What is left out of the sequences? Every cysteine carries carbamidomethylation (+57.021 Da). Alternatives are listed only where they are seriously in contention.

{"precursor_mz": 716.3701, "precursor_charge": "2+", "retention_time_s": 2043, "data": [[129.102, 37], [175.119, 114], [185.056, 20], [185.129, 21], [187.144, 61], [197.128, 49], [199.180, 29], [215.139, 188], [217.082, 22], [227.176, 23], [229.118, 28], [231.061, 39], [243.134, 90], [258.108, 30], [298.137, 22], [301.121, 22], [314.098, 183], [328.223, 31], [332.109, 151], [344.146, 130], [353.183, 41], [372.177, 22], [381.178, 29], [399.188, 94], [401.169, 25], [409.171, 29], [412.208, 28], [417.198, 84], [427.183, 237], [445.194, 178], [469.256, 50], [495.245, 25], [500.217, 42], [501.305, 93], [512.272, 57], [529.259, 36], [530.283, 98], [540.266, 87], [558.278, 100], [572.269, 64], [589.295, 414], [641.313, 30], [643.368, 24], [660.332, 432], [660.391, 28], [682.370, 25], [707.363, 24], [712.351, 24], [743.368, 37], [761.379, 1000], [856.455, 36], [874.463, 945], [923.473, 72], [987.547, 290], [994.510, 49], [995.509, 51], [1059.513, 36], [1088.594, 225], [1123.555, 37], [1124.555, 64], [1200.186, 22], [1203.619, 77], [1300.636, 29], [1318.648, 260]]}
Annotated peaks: y1 = 175.119; y5 = 589.295; y6 = 660.332; y7 = 761.379; y8 = 874.463; y9 = 987.547; y10 = 1088.594; y11 = 1203.619; y12 = 1318.648; b2 = 229.118; b3 = 344.146; b4 = 445.194; b5 = 558.278; y5-NH3 = 572.269; y7-H2O = 743.368; y8-H2O = 856.455; y12-H2O = 1300.636; b4-H2O = 427.183; b5-H2O = 540.266; b9-NH3 = 923.473; a4 = 417.198; a5 = 530.283; prec-H2O 2+ = 707.363; TL-CO internal = 187.144; TL-H2O internal = 197.128; LL-CO internal = 199.180; TL internal = 215.139; DT internal = 217.082; LL internal = 227.176; N[+0.9840]D internal = 231.061; N[+0.9840]DT-H2O internal = 314.098; TLL internal = 328.223; N[+0.9840]DT internal = 332.109
Interpretation: IN[+0.9840]DTLLTAPTSER (prob. 99%)
Molecular formula: C60H102N16O24 | Bond coverage: 9 of 12 | From protein: Branched-chain-amino-acid aminotransferase (Fjoh_4770, A5FAK5) | Residues: 243-255 | Protein's organism: Flavobacterium johnsoniae | Observed mass: 1430.726 Da

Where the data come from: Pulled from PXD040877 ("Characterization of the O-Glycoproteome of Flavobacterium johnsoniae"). Sample from Flavobacterium johnsoniae UW101. The sample: strain: UW101; extract: SDS-PAGE gel bands, trypsin digest. The proteins underwent trypsin digestion. Spectra from Orbitrap Fusion Lumos.